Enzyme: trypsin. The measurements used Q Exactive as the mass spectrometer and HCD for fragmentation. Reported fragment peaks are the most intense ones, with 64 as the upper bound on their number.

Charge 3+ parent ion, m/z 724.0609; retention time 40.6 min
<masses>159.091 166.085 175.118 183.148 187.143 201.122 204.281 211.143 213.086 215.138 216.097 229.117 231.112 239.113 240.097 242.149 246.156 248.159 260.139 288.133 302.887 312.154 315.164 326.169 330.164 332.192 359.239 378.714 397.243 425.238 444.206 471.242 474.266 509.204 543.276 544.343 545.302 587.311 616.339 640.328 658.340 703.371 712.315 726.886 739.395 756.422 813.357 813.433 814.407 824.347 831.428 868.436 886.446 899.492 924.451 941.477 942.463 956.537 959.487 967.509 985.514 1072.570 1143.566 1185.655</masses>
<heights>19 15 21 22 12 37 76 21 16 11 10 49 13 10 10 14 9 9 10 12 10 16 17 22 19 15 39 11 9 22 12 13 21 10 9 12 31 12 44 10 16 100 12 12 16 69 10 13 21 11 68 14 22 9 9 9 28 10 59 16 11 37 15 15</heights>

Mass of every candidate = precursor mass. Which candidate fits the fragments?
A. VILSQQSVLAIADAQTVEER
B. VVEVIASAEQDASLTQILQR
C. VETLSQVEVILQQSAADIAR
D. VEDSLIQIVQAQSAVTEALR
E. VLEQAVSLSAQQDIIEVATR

VETLSQVEVILQQSAADIAR, labeled C.

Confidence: very strong, 99%
Assignments: 175.118 = y1 | 187.143 = int. TL-28 | 201.122 = a2 | 215.138 = int. TL | 216.097 = int. SQ | 229.117 = b2 | 242.149 = int. LQ | 246.156 = y2 | 312.154 = b3-18 | 315.164 = int. SQV | 330.164 = b3 | 359.239 = y3 | 425.238 = b4-18 | 444.206 = int. SQVE | 471.242 = y9-18(2+) | 474.266 = y4 | 545.302 = y5 | 616.339 = y6 | 640.328 = b6-18 | 658.340 = b6 | 703.371 = y7 | 739.395 = b7-18 | 814.407 = y8-17 | 831.428 = y8 | 868.436 = b8-18 | 886.446 = b8 | 941.477 = y9-18 | 942.463 = y9-17 | 959.487 = y9 | 967.509 = b9-18 | 985.514 = b9 | 1072.570 = y10 | 1185.655 = y11